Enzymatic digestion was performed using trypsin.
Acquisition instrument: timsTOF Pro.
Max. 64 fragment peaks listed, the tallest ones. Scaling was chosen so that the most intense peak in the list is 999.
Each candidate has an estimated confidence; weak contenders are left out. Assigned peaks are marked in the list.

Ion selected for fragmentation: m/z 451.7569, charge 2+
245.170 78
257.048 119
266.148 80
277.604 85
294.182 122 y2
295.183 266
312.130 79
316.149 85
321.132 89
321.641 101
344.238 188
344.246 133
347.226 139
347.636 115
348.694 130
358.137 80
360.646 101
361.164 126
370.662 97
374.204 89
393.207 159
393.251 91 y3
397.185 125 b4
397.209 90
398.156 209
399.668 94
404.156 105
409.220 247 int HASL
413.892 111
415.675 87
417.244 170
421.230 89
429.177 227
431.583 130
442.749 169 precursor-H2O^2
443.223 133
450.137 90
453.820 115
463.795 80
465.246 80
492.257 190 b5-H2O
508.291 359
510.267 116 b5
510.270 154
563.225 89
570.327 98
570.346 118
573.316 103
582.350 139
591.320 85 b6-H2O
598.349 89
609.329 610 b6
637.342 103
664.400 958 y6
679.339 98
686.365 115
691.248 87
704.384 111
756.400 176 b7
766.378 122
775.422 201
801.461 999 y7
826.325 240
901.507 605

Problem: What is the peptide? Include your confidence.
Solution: {"THASLVFK": 0.99}

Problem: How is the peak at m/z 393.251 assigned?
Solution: The peak at m/z 393.251 is the ion y3, which here means the last 3 residues (VFK), charge 1+.

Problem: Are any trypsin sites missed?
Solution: No missed sites.